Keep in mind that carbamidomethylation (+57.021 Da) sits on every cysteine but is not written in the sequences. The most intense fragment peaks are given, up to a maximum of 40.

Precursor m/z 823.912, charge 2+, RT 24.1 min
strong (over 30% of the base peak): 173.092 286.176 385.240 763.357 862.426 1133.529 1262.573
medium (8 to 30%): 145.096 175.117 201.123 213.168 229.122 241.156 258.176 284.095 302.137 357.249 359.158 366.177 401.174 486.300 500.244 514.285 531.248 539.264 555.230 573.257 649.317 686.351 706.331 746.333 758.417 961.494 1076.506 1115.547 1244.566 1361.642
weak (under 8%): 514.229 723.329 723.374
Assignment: TAIVEGDVVGGTCVNR
Est. probability: 99%
Chemical formula: C67H115N21O25S; Intensity explained: 77%; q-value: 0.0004; Stretches of unproven order: T1-A2, T12-N15
Annotation: 763.357 (y7); 862.426 (y8); 1262.573 (y12); 1133.529 (y11); 286.176 (b3); 173.092 (b2); 385.240 (b4); 145.096 (a2); 961.494 (y9); 1361.642 (y13); 514.285 (b5); 649.317 (y5); 1076.506 (y10); 1115.547 (y11-H2O); 1244.566 (y12-H2O); 175.117 (y1); 357.249 (a4); 706.331 (y6); 746.333 (y7-NH3)

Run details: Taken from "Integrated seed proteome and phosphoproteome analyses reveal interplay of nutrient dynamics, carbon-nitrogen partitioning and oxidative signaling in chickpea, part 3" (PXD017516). The sample was taken from Cicer arietinum. Protease used: trypsin. Mass spectrometer used: TripleTOF 6600.